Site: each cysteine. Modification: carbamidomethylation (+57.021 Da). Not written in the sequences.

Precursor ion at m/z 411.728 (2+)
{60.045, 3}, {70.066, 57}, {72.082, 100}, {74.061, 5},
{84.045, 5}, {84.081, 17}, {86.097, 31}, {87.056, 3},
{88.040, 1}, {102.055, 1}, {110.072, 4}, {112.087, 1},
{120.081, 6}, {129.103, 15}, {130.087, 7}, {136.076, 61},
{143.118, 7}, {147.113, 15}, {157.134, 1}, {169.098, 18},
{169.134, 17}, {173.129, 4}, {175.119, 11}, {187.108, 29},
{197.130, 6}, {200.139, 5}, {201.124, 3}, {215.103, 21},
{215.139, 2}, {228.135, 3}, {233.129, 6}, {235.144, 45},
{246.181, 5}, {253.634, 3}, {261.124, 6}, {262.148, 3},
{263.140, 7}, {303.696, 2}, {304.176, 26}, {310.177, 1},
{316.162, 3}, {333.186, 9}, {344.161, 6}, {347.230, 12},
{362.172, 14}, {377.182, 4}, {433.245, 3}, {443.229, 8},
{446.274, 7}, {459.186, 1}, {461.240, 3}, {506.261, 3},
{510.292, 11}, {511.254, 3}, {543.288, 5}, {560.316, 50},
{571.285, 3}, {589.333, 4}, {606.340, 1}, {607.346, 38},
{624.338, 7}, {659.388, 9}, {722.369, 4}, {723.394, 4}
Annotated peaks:
y(1)	175.119
y(2)	262.148
y(3)	333.186
y(4)	446.274
y(5)	560.316
y(6)	659.388
b(2)	263.140
b(3)	377.182
y(3)-17	316.162
b(5)-18	543.288
a(2)	235.144
int. NI-28	200.139
int. NI	228.135
imm(S)	60.045
imm(V)	72.082
imm(L/I)	86.097
imm(N)	87.056
imm(R-17)	112.087
imm(Y)	136.076
Leading candidate: YVNIASR, probability 90%
Modifications: none | Monoisotopic mass: 821.4396 Da | Bonds covered: 6 of 6 | Observed mass: 821.441 Da | Order not shown by the fragments: none
Probable co-eluting peptide: VDPYTVK, charge 2, m/z 411.22; its peaks: y(1) 147.113, b(2) 215.103, y(2) 246.181, y(3) 347.230, y(4) 510.292, y(5) 607.346, y(6) 722.369

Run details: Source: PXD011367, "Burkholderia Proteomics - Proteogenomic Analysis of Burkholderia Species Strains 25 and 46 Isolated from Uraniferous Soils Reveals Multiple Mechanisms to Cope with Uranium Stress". This one is from Burkholderia sp. H5.7(2011). Sample details: strain: SRS-46; genome: SAMN08567954; material: cells; treatment: untreated (no uranium); dose: 0 µM uranium; time: 1 day; medium: 4 M medium with 0.04% yeast extract. Cleaved with trypsin. What were the spectra measured on? Q Exactive.